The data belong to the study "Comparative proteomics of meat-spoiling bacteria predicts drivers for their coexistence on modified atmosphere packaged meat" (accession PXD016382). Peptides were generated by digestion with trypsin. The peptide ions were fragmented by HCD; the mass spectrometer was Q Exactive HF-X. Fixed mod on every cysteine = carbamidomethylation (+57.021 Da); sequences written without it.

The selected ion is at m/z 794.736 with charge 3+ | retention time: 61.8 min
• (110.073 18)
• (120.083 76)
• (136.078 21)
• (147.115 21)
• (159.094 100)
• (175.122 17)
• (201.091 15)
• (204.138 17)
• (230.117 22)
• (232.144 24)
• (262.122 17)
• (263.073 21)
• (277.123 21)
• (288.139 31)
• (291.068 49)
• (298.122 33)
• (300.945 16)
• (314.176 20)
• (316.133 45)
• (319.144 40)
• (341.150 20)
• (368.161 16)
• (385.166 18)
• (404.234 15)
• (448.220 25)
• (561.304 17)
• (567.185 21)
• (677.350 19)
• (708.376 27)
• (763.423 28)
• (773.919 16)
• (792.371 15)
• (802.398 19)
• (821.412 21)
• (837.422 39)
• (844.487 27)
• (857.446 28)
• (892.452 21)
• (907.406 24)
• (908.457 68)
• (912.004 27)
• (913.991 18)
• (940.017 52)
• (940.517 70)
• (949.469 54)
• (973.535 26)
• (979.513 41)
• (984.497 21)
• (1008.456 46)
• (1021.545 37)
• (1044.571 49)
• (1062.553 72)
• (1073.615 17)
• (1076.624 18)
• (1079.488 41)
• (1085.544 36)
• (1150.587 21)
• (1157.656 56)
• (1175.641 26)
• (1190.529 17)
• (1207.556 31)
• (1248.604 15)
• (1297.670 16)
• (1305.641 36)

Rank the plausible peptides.
RGELVSCFLIQATDDMNSIGR
Est. probability: 0.99

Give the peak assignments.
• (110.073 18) [?]
• (120.083 76) [immonium F]
• (136.078 21) [?]
• (147.115 21) [?]
• (159.094 100) [?]
• (175.122 17) [y1]
• (201.091 15) [?]
• (204.138 17) [?]
• (230.117 22) [?]
• (232.144 24) [y2]
• (262.122 17) [?]
• (263.073 21) [?]
• (277.123 21) [?]
• (288.139 31) [?]
• (291.068 49) [?]
• (298.122 33) [?]
• (300.945 16) [?]
• (314.176 20) [?]
• (316.133 45) [?]
• (319.144 40) [?]
• (341.150 20) [?]
• (368.161 16) [?]
• (385.166 18) [?]
• (404.234 15) [?]
• (448.220 25) [?]
• (561.304 17) [?]
• (567.185 21) [?]
• (677.350 19) [y6]
• (708.376 27) [?]
• (763.423 28) [?]
• (773.919 16) [?]
• (792.371 15) [y7]
• (802.398 19) [b7]
• (821.412 21) [?]
• (837.422 39) [?]
• (844.487 27) [?]
• (857.446 28) [?]
• (892.452 21) [?]
• (907.406 24) [y8]
• (908.457 68) [?]
• (912.004 27) [?]
• (913.991 18) [?]
• (940.017 52) [?]
• (940.517 70) [?]
• (949.469 54) [b8]
• (973.535 26) [?]
• (979.513 41) [?]
• (984.497 21) [?]
• (1008.456 46) [y9]
• (1021.545 37) [?]
• (1044.571 49) [?]
• (1062.553 72) [b9]
• (1073.615 17) [?]
• (1076.624 18) [?]
• (1079.488 41) [y10]
• (1085.544 36) [?]
• (1150.587 21) [?]
• (1157.656 56) [?]
• (1175.641 26) [b10]
• (1190.529 17) [y11-NH3]
• (1207.556 31) [y11]
• (1248.604 15) [?]
• (1297.670 16) [?]
• (1305.641 36) [?]
Probably mixed in: FNGILAEGAEVIEVK, 2+, precursor 794.94. Ions: 147.12 y1 | 262.12 b2 | 319.14 b3 | 844.49 y8 | 973.54 y9 | 1044.57 y10 | 1157.66 y11